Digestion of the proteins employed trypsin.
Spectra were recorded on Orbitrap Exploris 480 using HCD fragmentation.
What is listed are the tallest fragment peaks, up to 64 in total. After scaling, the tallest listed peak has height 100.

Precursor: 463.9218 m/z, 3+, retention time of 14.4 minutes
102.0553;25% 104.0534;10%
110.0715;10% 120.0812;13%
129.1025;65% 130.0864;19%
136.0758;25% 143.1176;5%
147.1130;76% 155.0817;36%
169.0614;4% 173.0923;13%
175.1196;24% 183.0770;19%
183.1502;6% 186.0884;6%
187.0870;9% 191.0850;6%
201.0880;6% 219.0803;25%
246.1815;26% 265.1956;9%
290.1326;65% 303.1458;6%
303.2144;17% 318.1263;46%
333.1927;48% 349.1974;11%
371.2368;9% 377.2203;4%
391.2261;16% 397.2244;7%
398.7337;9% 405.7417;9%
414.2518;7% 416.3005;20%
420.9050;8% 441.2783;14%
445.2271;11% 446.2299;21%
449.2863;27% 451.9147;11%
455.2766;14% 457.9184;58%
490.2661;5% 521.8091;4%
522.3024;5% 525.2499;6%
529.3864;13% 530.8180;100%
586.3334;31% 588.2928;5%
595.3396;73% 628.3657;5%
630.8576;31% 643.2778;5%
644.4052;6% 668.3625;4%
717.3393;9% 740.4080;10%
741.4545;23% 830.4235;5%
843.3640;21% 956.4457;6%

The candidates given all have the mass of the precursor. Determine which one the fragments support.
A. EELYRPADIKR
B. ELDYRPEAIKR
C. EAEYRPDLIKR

Answer: C (EAEYRPDLIKR).

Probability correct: 0.99
Ion assignments:
  102.0553 a1
  136.0758 Y immonium
  173.0923 a2
  175.1196 y1
  183.0770 b2-H2O
  201.0880 b2
  265.1956 y4++
  303.2144 y2
  371.2368 y6++
  416.3005 y3
  420.9050 y10+++
  449.2863 y7++
  457.9184 precursor-H2O+++
  521.8091 y8-H2O++
  522.3024 y8-NH3++
  529.3864 y4
  530.8180 y8++
  586.3334 y9-H2O++
  595.3396 y9++
  630.8576 y10++
  644.4052 y5
  843.3640 b7-H2O
  956.4457 b8-H2O